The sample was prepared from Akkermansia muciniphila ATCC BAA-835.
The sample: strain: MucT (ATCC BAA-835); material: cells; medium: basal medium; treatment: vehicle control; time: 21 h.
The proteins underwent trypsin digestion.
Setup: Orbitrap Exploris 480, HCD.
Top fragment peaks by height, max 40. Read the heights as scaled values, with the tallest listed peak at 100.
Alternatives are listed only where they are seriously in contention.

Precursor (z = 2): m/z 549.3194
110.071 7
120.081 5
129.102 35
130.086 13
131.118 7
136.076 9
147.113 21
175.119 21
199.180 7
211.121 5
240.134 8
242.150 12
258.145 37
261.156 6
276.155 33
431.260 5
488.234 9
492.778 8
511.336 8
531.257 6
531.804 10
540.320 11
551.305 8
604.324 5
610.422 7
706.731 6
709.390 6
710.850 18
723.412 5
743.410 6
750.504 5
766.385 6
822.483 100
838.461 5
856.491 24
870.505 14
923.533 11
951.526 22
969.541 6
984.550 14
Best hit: IQLRVPDEK
Confidence: very strong, 99%
Runners-up: none
Calculated monoisotopic mass: 1096.6241 Da
Mass error: +0.2 ppm
Intensity explained: 66%
Cleavages seen: 7 of 8
Observed mass: 1096.624 Da
Order taken from the database: P6-D7
Annotation:
ion	m/z
y1+ +K	147.113
y2+ +E	276.155
y4+ +PD	488.234
y6+ +RV	743.410
y7+ +L	856.491
y8+ +Q	984.550
y8++	492.778
b2+ +IQ	242.150
b4+ +LR	511.336
b7+ +VPD	822.483
b8+ +E	951.526
y1-H2O+	129.102
y1-NH3+	130.086
y2-H2O+	258.145
a8+	923.533
precursor-H2O++	540.320